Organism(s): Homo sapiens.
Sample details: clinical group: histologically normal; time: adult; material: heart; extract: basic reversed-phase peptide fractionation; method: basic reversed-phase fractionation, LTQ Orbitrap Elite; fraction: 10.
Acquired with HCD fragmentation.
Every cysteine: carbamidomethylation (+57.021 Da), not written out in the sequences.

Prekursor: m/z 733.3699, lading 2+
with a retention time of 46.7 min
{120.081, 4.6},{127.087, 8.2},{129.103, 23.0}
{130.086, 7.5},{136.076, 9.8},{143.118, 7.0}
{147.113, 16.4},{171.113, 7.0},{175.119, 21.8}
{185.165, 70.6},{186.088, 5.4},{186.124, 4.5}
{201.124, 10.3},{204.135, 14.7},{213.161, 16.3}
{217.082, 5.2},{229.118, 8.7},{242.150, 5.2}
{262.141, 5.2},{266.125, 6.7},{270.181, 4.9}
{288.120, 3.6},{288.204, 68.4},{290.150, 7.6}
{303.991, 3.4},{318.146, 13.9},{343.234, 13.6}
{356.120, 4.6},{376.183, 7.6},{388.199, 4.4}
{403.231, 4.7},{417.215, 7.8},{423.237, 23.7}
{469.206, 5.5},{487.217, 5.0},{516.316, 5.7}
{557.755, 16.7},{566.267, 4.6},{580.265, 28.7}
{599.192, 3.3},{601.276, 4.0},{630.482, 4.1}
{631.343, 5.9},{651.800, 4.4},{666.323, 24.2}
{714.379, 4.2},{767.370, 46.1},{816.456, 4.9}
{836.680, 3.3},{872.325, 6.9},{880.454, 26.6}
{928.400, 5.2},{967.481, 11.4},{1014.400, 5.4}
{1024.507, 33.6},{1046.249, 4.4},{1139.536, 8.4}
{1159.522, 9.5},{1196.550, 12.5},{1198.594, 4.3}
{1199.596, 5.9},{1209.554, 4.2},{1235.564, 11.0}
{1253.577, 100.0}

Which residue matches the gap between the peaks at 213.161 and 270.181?
Taking the difference yields 57.020, in agreement with glycine (G), residue mass 57.021.

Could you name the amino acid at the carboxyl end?
R (arginine).

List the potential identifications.
VIGGDGSLTGADTFR
Chance of being right: 99%
Alternatives: none

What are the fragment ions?
ion	m/z
imm. F	120.081
internal IG-28	143.118
internal IG	171.113
y1	175.119
a2	185.165
internal SL	201.124
b2	213.161
internal DT	217.082
b3	270.181
internal ADT	288.120
y3	423.237
y6	666.323
y7	767.370
y8	880.454
y9	967.481
y10	1024.507
y11	1139.536
y12	1196.550
y13-18	1235.564
y13	1253.577

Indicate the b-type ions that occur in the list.
b2 and b3.

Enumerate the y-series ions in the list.
y1, y3, y6, y7, y8, y9, y10, y11, y12 and y13.

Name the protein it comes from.
ATP-dependent 6-phosphofructokinase, muscle type (PFKM, P08237), residues 115 to 129.

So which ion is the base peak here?
m/z 1253.577, ion y13, the last 13 residues (GGDGSLTGADTFR), charge 1+.